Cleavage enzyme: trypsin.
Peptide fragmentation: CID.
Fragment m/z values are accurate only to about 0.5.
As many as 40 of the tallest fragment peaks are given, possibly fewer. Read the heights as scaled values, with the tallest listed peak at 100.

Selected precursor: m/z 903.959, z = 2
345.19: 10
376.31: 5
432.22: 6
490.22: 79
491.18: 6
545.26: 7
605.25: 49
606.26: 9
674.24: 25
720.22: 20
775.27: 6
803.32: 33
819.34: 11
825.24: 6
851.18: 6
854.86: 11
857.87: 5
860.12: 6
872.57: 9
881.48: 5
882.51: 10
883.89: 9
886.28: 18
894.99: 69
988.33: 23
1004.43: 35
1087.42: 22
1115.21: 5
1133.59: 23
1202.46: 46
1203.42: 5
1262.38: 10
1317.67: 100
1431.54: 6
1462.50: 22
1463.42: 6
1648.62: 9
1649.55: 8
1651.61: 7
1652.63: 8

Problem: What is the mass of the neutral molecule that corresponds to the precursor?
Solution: With 1.00728 as the proton mass, (m/z − 1.00728) × 2 = 1805.903 Da.

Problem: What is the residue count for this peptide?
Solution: 13 residues in total.

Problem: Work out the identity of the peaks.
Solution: b1 345.19, y1 376.31, b2 432.22, y3 490.22, y3 isotope 491.18, b3 545.26, y4 605.25, y4 isotope 606.26, b4 674.24, y5 720.22, a5 775.27, b5 803.32, y6 819.34, parent-H2O(2+) 894.99, b7 988.33, y8 1004.43, b8 1087.42, y9 1133.59, b9 1202.46, b9 isotope 1203.42, y10 1262.38, b10 1317.67, b12 1431.54, y12 1462.50, y12 isotope 1463.42

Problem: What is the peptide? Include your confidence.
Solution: [TMT6plex]-DSLEEGQVDDGGK[TMT6plex] (prob. 99%)